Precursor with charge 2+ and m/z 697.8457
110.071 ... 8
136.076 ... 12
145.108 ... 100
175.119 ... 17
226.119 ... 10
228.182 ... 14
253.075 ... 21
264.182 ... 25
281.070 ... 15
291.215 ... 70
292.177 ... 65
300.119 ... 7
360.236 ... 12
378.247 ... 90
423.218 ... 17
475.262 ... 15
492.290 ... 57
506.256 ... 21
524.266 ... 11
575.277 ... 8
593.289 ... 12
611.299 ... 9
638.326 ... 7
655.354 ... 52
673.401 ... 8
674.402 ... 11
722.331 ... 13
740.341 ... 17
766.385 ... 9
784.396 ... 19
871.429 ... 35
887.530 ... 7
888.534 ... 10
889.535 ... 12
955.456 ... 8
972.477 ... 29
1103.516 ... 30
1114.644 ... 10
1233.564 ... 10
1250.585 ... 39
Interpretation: (itraq4)-FMTSEYNSK(itraq4) (confidence 0.99)
Elemental formula: C56[13C]6H95N13[15N]2O19S | Bond coverage: 8 of 8 | Organism: Mus musculus
Fragment annotation:
- tag ion, 145.11
- y2, 378.25
- y1, 291.22
- b1, 292.18
- y3, 492.29
- y4, 655.35
- y6, 871.43
- y8, 1103.52
- y7, 972.48
- a1, 264.18
- b3-H2O, 506.26
- y5, 784.40
- b5, 740.34
- b2, 423.22
- y3-NH3, 475.26
- b5-H2O, 722.33
- b4-H2O, 593.29
- y2-H2O, 360.24
- Y immonium, 136.08
- b3, 524.27
- y5-H2O, 766.39
- b4, 611.30
- y7-NH3, 955.46
- y4-NH3, 638.33

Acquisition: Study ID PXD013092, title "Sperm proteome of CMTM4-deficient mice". Organism: Mus musculus. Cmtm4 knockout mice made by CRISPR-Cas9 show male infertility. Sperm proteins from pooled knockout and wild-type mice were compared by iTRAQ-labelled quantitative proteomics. Recorded for this sample: material: sperm; itraq mix: Cmtm4 knockout and wild type. Cleaved with trypsin. The mass spectrometer was Q Exactive.